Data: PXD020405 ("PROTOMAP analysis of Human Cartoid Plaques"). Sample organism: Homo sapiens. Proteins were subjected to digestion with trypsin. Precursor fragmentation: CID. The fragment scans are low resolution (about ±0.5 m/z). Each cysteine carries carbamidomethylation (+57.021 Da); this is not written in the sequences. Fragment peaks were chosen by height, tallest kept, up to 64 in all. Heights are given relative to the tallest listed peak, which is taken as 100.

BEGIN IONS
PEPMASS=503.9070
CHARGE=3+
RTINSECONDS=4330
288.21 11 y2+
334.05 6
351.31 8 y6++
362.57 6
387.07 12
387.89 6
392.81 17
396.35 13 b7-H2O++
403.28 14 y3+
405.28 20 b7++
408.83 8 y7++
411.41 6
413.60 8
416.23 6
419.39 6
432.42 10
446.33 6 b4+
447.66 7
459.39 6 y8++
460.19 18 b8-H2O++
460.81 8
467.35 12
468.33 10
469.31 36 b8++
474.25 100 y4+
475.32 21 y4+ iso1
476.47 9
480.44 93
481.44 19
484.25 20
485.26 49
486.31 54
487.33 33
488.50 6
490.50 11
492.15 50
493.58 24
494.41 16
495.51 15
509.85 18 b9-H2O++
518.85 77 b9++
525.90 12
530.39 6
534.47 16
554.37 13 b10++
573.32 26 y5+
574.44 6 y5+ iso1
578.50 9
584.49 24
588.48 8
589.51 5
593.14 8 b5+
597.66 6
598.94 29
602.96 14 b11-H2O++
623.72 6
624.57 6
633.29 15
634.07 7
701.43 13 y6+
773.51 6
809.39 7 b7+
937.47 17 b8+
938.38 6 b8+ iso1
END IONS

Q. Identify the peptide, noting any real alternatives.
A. M(+15.99)LGQM(+15.99)TDQVADLR (0.99)

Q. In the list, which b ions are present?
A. b4, b5, b7, b8, b9 and b10.

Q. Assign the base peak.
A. m/z 474.25: y4+, the last 4 residues (ADLR), charge 1+.